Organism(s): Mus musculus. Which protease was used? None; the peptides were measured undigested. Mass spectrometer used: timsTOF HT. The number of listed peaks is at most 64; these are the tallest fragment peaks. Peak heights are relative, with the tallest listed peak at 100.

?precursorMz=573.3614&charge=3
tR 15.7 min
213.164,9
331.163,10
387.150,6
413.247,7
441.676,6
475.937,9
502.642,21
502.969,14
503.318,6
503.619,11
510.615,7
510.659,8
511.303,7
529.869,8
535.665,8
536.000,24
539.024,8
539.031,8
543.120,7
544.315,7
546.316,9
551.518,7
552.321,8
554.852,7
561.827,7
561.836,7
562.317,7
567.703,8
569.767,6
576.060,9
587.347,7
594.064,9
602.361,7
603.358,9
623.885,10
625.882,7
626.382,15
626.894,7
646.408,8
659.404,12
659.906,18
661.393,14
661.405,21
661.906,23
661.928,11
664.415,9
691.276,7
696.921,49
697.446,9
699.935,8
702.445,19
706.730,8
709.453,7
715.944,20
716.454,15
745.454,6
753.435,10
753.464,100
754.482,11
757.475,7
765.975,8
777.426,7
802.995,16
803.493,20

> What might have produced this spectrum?
- IVIAAKTTQKHPKLLG: 99%

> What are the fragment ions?
213.164 b2
331.163 int(TTQ)
502.642 y14^3
535.665 y15^3
561.836 y10^2
625.882 y11^2
661.405 y12^2
661.906 y12^2 iso1
664.415 y6
696.921 y13^2
699.935 b13-H2O^2
753.464 y14^2
802.995 y15^2
803.493 y15^2 iso1